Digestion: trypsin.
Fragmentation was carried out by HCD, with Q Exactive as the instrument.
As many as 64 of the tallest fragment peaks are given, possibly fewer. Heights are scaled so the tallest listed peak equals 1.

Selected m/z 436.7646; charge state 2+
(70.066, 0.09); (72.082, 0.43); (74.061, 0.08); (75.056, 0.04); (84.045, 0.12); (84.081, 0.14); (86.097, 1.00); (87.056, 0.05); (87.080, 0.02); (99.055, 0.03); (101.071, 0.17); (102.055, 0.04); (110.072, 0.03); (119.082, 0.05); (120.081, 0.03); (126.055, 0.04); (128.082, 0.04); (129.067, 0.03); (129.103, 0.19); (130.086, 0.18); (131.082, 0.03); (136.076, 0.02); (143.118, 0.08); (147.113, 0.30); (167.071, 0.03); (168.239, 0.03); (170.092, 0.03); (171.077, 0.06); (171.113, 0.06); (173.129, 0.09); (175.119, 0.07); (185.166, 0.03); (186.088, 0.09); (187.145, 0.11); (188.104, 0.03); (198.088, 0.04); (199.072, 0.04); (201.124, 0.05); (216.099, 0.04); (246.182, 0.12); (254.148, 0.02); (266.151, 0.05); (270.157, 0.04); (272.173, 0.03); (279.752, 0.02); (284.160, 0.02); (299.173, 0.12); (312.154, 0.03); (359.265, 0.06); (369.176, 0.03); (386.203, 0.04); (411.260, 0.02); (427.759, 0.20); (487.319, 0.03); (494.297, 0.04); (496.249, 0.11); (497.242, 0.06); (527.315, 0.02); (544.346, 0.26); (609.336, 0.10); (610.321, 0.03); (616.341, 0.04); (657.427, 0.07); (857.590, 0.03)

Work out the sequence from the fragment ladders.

The precursor sits at m/z 436.7646 with charge 2+, so the neutral mass is 871.515 Da.

y ions read from the C-terminal end; the starting point is water plus a proton (19.018):
y1 147.113: +128.095 = K
y2 246.182: +99.069 = V
y3 359.265: +113.083 = L/I
y4 487.319: +128.054 = Q
y5 544.346: +57.027 = G
y6 657.427: +113.081 = L/I
The whole peptide (MH+) lies 215.09 above the last y ion, matching a gap (could be N + T, or Q + S, in either order)

The b series is read from the N-terminus and starts from a proton (1.007):
b2 216.099: +215.092 = a gap (could be N + T, or Q + S, in either order)
b4 386.203: +170.104 = a gap (could be A + V, or G + L/I, in either order)

From these steps alone: <215.092>LGQLVK. L = Leu or Ile.

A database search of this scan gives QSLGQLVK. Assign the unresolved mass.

215.092 Da is QS, whose residues add up to 215.091.
The whole peptide comes to 871.513 Da, against 871.515 measured.

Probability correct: 99%
Ions assigned: immonium L/I = 86.097, immonium V = 72.082, y1 = 147.113, y5 = 544.346, precursor-H2O 2+ = 427.759, y1-H2O = 129.103, y1-NH3 = 130.086, a1 = 101.071, immonium K-NH3 = 84.081, immonium Q-NH3 = 84.045, int. LGQ = 299.173, y2 = 246.182, b5-H2O = 496.249, b6-H2O = 609.336, int. SL-CO = 173.129, int. GQ = 186.088, int. LG-CO = 143.118, y6 = 657.427, int. LG = 171.113, b5-NH3 = 497.242, y3 = 359.265, int. SL = 201.124, b2-H2O = 198.088, b2 = 216.099, b4 = 386.203, b2-NH3 = 199.072, a2 = 188.104, b4-NH3 = 369.176, b6-NH3 = 610.321, b3-NH3 = 312.154, y4 = 487.319, y5-NH3 = 527.315